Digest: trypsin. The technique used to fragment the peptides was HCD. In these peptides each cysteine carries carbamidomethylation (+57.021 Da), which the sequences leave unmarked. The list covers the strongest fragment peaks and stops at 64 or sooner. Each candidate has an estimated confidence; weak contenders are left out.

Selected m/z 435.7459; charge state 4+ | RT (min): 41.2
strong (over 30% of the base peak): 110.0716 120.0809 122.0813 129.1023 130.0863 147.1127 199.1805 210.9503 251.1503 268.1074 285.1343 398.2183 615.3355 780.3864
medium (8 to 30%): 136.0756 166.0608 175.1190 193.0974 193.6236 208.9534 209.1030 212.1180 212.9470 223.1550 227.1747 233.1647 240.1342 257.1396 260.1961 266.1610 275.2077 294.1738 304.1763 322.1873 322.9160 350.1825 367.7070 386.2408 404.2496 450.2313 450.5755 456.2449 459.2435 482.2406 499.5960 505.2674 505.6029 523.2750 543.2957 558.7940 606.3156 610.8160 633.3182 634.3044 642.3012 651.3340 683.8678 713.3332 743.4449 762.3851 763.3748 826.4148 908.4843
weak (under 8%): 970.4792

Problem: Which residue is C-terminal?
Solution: Residue: lysine (K).

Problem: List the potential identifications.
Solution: {"LLFHLAHKFNDEKK": "high, 99%"}

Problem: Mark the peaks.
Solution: {"110.0716": "Imm-H", "120.0809": "Imm-F", "129.1023": "y1-H2O", "130.0863": "y1-NH3", "147.1127": "y1", "193.6236": "y3-H2O²⁺", "199.1805": "a2", "227.1747": "b2", "275.2077": "y2", "322.1873": "int HLA", "386.2408": "y3-H2O", "398.2183": "int LFH", "404.2496": "y3", "456.2449": "y11³⁺", "459.2435": "int HLAH", "505.2674": "y12³⁺", "505.6029": "y12³⁺ iso1", "523.2750": "y8²⁺", "558.7940": "y9²⁺", "615.3355": "y10²⁺", "633.3182": "y5", "683.8678": "y11²⁺", "762.3851": "y6-H2O", "780.3864": "y6", "908.4843": "y7"}